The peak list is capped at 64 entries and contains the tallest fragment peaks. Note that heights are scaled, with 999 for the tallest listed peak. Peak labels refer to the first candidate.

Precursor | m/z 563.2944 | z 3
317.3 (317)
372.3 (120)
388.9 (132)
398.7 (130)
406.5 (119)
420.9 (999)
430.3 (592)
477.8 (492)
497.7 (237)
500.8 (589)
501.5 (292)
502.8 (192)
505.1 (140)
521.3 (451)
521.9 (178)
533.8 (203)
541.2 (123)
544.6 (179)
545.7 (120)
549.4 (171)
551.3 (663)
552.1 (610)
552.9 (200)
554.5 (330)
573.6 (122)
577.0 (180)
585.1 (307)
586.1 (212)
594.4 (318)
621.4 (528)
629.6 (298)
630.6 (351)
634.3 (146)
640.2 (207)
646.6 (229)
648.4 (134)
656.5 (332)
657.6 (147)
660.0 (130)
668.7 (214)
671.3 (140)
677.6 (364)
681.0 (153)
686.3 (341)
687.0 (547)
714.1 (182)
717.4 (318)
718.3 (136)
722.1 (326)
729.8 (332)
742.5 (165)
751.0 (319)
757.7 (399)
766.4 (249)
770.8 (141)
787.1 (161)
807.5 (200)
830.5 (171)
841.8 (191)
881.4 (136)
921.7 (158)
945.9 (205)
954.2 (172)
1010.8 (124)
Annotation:
y3	317.3
y7	717.4
y8	830.5
y13²⁺	729.8
b6²⁺	372.3
b13²⁺	722.1
b14²⁺	757.7
y5 or b4	501.5
b10²⁺ or y11²⁺	594.4
y7 13C	718.3
Plausible peptides:
1. QTDRELDLSEALAAR (99%)
Calculated monoisotopic mass: 1686.8537 Da
Precursor mass error: +4.6 ppm
Share of listed intensity explained: 16%
Species: Rhizobium leguminosarum

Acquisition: Experimental condition: material: root nodule bacteroids. Protease used: trypsin. Spectra from LTQ Orbitrap, fragmentation method CID. Fragment m/z values are accurate only to about 0.5.